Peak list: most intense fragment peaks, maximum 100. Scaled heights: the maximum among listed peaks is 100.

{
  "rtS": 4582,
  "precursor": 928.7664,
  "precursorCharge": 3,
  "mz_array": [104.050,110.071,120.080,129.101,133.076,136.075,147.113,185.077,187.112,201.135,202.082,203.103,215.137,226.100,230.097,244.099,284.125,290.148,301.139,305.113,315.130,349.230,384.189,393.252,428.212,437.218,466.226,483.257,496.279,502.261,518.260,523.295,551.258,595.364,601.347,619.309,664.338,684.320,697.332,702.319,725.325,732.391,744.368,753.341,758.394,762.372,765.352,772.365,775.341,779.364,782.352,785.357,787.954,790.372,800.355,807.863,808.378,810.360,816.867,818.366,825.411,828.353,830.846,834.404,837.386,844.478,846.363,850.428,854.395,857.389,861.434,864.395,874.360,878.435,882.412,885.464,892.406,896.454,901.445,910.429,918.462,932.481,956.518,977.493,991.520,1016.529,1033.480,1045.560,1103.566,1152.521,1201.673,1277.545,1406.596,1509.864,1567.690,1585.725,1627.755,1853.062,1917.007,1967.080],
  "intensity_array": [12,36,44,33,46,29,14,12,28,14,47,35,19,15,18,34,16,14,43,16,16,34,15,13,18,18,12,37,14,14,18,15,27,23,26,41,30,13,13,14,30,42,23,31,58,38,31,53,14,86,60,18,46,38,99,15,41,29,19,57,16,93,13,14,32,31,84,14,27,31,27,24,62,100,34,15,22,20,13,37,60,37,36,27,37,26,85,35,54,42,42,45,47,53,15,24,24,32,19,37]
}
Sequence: LSDDFFIANELIEDEN[Deamidated]GELTEVDR
How sure: high
Other contenders: none close
Modified residues: deamidation on N16
Formula: C120H182N28O48
Intensity explained: 16%
Backbone bonds with an ion: 11 of 23
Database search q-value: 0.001
Neutral mass: 2783.277 Da
Annotation: 290.15 [y_2 +DR], 518.26 [y_4 +EV], 619.31 [y_5 +T], 732.39 [y_6 +L], 861.43 [y_7 +E], 918.46 [y_8 +G], 1033.48 [y_9 +N[Deamidated]], 1277.55 [y_11 +DE], 1406.60 [y_12 +E], 725.33 [b_6], 1152.52 [b_10], 808.38 [y_14-NH3++], 120.08 [immonium F]

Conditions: Protease used: trypsin.